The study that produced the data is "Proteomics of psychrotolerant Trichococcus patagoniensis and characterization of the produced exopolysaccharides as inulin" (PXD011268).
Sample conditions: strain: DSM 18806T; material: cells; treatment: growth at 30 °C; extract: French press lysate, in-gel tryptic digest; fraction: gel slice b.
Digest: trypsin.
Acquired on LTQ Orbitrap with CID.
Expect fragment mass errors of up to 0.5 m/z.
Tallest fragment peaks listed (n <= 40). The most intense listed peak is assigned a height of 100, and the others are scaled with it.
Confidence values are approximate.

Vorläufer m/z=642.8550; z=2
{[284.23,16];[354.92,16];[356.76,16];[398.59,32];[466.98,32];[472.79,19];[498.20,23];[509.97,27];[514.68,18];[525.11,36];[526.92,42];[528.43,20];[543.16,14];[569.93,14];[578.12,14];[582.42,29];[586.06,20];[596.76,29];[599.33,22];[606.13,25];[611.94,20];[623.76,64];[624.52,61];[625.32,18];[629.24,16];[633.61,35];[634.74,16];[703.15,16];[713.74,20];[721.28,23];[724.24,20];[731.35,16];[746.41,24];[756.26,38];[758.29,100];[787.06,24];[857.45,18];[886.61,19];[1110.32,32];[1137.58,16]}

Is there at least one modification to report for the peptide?
No.

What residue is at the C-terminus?
It is arginine (R).

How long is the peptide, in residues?
11 residues.

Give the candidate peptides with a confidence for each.
LADQVEMPILR [firm, 99%]

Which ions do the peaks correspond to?
y4 498.20
b5-NH3 509.97
b5 526.92
y10^2+ 586.06
y5 629.24
p-H2O^2+ 633.61
y6 758.29
b7 787.06
y7 857.45
b10 1110.32

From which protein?
Putative transcriptional regulator (C8U37_1332, A0A2T5I7Z6), residues 153 to 163.